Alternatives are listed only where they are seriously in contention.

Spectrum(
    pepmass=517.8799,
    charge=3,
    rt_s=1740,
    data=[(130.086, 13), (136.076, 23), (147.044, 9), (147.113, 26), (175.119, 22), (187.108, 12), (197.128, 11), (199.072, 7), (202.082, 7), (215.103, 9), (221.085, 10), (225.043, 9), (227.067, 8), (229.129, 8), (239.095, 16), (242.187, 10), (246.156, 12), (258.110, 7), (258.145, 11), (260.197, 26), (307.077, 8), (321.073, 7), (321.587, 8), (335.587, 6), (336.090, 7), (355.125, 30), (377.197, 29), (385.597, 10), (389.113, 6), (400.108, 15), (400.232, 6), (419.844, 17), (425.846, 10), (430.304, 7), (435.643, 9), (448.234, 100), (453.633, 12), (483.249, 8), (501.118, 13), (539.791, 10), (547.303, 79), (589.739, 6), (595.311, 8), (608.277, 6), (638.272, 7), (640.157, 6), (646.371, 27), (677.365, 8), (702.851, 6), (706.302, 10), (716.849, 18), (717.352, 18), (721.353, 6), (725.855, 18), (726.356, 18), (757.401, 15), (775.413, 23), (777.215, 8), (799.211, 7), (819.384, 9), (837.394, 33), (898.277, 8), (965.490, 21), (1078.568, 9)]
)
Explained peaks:
- 175.12: y1 +R
- 246.16: y2 +A
- 377.20: y3 +M
- 448.23: y4 +A
- 547.30: y5 +V
- 646.37: y6 +V
- 775.41: y7 +E
- 640.16: b5
- 777.22: b6 +H
- 389.11: b6^2+
- 453.63: b7^2+ +E
- 229.13: y2-NH3
- 757.40: y7-H2O
- 136.08: imm Y
First choice: YNPPDHEVVAMAR with an iron(III) ion in place of three protons (+52.911 Da); the site is not settled (prob. 0.90)
Observed mass: 1550.618 Da

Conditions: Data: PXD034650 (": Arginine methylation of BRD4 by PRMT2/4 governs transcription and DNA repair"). Sample organism: Homo sapiens. The sample: strain: HEK293T; material: Myc-BRD4 immunoprecipitate gel band; genotype: overexpression of Myc-BRD4. Digestion enzyme: trypsin. Measured on Orbitrap Fusion Lumos (HCD).